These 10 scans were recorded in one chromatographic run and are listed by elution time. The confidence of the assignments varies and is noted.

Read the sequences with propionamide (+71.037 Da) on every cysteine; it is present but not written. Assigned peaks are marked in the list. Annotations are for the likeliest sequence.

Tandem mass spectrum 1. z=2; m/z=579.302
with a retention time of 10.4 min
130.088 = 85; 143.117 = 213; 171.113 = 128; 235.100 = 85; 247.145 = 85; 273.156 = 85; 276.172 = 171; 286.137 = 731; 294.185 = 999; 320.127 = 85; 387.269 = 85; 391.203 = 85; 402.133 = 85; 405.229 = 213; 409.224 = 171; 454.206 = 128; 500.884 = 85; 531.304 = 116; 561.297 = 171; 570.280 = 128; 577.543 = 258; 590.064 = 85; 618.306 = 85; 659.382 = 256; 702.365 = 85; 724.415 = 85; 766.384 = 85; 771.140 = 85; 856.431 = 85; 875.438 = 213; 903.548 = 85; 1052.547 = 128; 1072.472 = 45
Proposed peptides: unassigned

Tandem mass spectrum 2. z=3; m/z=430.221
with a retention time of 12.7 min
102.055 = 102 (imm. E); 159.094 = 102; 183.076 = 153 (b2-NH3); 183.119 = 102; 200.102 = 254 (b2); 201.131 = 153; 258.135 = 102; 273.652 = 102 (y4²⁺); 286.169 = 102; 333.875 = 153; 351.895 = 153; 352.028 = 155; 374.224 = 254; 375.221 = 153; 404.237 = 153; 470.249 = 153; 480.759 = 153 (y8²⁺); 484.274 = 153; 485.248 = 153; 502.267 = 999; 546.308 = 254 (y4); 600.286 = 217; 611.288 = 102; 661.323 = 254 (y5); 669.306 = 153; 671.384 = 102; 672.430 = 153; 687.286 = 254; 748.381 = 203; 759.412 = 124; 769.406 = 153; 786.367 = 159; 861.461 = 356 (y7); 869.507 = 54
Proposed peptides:
#1 AQEVLSDVHYK | 0.55

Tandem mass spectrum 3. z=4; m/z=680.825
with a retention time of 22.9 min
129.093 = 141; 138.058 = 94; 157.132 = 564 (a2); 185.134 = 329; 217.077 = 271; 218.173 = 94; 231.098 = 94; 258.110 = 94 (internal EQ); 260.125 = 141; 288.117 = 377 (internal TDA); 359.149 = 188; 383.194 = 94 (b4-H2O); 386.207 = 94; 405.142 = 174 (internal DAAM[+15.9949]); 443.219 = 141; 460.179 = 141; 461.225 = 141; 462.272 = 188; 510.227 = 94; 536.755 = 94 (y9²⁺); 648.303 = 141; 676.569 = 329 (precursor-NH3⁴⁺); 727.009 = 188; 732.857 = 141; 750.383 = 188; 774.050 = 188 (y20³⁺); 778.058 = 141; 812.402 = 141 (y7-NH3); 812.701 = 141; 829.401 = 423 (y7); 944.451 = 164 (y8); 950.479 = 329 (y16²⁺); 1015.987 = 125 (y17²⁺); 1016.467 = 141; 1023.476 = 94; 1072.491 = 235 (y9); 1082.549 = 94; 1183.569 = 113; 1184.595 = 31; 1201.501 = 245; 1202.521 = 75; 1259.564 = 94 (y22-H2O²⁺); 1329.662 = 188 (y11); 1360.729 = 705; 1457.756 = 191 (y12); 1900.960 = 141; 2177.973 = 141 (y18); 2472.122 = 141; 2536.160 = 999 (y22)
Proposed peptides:
#1 AITDAAM[+15.9949]MAEELKKEQDTSSHLER | 0.80
#2 AITDAAMM[+15.9949]AEELKKEQDTSSHLER | 0.10
Positional isomers that this scan does not fully resolve.

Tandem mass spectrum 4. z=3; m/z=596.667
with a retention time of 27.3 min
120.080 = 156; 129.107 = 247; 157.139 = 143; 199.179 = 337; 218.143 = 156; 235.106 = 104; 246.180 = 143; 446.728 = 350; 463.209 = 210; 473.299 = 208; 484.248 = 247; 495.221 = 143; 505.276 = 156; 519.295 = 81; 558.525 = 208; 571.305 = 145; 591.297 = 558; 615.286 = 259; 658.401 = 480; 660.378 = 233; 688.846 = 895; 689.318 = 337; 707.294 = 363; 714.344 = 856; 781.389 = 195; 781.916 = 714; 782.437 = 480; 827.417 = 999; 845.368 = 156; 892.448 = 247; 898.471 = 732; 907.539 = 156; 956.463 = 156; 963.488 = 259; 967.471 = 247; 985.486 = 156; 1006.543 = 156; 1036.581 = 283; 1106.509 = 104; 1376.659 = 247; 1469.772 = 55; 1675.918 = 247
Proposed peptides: unidentified

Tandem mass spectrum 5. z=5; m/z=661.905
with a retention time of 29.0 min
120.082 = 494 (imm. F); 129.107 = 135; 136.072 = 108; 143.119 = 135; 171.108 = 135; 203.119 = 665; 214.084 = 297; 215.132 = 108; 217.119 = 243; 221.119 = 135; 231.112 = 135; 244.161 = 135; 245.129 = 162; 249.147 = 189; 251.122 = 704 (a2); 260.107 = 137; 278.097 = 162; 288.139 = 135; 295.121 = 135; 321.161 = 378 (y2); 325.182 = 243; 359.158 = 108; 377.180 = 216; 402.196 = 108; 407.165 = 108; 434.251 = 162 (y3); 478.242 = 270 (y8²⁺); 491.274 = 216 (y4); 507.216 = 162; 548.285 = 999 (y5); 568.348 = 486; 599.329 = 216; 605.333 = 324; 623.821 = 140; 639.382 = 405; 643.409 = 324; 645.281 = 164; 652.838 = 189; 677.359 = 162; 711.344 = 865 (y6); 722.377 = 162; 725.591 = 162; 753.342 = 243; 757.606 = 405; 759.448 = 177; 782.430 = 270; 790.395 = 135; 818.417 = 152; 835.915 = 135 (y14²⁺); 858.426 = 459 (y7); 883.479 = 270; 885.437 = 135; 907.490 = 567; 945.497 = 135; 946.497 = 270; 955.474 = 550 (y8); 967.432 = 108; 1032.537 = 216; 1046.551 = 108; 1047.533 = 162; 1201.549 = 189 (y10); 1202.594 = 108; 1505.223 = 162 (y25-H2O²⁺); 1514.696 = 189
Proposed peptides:
#1 FMQASEDHM[+15.9949]KNHYLDLKDMPFYGGLCK | 0.45
#2 FM[+15.9949]QASEDHMKNHYLDLKDMPFYGGLCK | 0.40
Positional isomers that this scan does not fully resolve.

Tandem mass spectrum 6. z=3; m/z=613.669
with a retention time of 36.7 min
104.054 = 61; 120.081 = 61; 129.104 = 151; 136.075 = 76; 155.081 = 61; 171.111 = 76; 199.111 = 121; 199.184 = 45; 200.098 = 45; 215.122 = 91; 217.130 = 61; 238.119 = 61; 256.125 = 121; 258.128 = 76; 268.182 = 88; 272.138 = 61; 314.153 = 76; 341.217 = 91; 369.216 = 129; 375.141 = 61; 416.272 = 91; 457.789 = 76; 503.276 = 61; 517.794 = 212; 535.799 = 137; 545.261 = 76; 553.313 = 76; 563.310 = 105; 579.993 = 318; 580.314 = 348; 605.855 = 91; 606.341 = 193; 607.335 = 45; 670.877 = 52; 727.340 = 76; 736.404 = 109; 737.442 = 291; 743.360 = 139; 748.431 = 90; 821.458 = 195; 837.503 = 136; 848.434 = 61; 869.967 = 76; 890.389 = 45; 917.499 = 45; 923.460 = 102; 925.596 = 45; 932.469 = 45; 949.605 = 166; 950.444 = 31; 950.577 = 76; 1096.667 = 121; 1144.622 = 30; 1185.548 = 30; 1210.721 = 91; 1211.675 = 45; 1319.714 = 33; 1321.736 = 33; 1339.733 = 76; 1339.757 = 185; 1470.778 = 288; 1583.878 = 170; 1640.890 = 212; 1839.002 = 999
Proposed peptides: none found

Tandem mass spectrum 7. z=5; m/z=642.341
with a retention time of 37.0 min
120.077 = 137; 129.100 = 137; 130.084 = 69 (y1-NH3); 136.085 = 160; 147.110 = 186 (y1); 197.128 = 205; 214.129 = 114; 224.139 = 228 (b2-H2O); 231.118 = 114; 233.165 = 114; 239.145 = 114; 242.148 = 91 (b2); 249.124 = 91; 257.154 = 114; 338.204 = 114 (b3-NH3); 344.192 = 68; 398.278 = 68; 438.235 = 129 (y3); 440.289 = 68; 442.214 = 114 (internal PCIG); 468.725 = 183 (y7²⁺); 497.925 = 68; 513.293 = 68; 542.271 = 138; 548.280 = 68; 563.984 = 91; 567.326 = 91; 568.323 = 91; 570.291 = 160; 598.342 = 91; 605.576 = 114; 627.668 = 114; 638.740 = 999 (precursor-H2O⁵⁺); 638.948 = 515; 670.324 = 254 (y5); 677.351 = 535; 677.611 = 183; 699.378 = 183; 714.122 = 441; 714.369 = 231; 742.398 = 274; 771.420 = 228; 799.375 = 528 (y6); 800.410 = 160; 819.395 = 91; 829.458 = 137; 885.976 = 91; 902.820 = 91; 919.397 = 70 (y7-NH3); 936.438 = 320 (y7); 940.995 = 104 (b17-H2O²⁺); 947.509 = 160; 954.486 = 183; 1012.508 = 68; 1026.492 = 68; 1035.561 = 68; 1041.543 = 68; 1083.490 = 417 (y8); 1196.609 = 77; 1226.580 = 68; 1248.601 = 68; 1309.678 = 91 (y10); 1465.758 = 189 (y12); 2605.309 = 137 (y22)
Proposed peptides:
#1 QLLFTADDRIKPCIGGVILFHETMYQK | 0.90
Elemental formula: C146H231N37O40S2; Cleavages seen: 10 of 26; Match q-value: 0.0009; Order not shown by the fragments: Q1-L2, L3-T5, A6-G15, G16-V17, T23-M24, Y25-Q26

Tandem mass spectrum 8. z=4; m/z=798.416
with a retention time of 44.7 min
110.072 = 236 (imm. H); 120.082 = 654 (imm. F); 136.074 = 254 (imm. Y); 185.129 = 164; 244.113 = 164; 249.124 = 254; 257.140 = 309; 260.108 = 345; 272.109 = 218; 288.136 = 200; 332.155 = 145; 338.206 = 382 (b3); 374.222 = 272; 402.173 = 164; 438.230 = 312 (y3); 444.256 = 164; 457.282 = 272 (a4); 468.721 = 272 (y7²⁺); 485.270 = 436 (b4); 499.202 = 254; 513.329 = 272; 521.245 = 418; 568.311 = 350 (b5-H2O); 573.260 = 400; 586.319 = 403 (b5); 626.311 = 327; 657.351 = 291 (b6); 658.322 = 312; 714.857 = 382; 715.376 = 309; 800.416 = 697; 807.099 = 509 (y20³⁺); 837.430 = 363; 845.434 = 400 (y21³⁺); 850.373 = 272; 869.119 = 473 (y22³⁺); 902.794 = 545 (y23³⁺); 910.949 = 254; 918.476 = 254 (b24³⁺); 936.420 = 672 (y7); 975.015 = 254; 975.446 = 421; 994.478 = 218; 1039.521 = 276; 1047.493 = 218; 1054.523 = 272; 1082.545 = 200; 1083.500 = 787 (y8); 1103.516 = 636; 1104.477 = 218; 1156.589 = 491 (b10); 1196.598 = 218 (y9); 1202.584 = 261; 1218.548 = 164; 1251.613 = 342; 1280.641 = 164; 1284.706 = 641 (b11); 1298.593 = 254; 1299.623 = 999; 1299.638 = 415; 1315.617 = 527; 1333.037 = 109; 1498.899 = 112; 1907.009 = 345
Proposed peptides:
#1 [-17.0265]-QLLFTADDRIKPCIGGVILFHETMYQK | 0.90
Elemental formula: C146H228N36O40S2; Cleavages seen: 11 of 26; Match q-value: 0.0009; Order not shown by the fragments: Q1-L3, D8-I10, P12-I18, H21-M24, Y25-K27

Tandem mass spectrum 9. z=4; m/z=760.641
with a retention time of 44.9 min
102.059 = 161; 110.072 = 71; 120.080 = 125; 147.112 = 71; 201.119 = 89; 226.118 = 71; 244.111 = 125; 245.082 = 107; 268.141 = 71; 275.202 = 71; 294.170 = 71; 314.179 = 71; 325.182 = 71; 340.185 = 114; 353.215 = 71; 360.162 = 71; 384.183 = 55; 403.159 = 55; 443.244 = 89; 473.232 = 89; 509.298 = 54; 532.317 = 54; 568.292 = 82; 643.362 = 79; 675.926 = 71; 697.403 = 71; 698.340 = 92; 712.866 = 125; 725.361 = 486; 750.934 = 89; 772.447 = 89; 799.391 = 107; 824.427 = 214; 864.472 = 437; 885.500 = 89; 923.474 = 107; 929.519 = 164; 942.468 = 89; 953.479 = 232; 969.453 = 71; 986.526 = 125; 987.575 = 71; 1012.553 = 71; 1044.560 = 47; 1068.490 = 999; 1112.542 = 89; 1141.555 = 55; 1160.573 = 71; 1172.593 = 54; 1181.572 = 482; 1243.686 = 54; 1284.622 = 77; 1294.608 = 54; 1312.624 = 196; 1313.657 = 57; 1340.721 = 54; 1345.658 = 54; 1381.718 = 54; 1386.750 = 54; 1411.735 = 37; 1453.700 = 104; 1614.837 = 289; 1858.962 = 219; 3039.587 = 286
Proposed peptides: no peptide assigned

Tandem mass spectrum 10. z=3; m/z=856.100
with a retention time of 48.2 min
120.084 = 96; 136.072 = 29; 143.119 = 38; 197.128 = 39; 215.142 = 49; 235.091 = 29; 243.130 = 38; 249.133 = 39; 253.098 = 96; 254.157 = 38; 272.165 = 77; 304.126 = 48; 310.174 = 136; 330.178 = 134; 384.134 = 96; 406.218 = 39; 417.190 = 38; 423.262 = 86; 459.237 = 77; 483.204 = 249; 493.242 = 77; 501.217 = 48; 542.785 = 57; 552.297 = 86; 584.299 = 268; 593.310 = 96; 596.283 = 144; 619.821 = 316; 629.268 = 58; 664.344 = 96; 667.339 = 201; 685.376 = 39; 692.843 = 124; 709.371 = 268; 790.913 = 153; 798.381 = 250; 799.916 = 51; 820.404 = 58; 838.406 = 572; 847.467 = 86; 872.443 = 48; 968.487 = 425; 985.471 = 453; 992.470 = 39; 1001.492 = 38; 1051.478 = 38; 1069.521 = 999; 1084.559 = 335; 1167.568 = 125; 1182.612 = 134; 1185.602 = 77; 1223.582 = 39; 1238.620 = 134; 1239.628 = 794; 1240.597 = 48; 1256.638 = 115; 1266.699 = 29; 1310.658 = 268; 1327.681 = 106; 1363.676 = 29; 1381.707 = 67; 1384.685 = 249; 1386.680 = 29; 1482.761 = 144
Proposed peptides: unknown

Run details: Sample from Dicentrarchus labrax. The study tests how high pressure processing (600 MPa, 25 °C, 5 min) affects the quality and shelf life of European sea bass fillets stored at 2 °C, compared with unprocessed control fillets. Label-free SWATH-MS proteomics was run on pooled myofibrillar and sarcoplasmic protein extracts from control and processed fillets after short-term and long-term storage. Proteolysis was carried out with trypsin. Instrument: TripleTOF 5600.